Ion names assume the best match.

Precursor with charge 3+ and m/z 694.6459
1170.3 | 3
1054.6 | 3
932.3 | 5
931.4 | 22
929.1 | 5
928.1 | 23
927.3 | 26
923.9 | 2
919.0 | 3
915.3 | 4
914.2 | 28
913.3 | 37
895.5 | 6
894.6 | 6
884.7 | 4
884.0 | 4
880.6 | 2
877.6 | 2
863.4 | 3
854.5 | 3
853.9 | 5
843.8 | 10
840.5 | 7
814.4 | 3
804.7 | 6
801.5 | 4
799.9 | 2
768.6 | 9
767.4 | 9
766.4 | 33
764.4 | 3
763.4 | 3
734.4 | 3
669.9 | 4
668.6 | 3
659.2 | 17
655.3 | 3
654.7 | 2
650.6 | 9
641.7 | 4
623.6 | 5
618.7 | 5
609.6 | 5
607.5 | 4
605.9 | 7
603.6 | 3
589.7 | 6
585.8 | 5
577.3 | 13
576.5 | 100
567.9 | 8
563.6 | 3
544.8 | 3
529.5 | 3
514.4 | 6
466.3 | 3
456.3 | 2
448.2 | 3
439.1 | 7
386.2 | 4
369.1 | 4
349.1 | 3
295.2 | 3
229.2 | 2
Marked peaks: 229.2 b2 | 456.3 y4 | 576.5 y11^2 | 650.6 b11-NH3^2 | 659.2 b11^2 | 764.4 b14^2 | 766.4 y8 | 767.4 y8 M+1 | 840.5 y15^2 | 884.0 y16^2 | 894.6 y9 | 913.3 b8-H2O | 927.3 y17^2 | 931.4 b8 | 932.3 b8 M+1 | 1054.6 y10
Best candidate: EVSSC(cam)HC(cam)APC(cam)QGN(-nh3)GVPVLK
Confidence: 0.65
Neutral mass: 2080.916 Da

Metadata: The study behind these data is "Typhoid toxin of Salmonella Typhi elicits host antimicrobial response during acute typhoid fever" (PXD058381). Sample source (organism): Homo sapiens. Plasma immunodepleted of 14 abundant proteins (MARS-14), acetone precipitated, S-Trap trypsin digestion; nanoLC (125 min gradient, C18) on Orbitrap Elite, label-free quantification with MaxQuant. Conditions of this sample: material: blood plasma, immunodepleted of 14 abundant proteins. Enzyme used for proteolysis: trypsin. MS instrument: LTQ Orbitrap Elite | fragmentation: CID. Fragment tolerance: 0.5 m/z.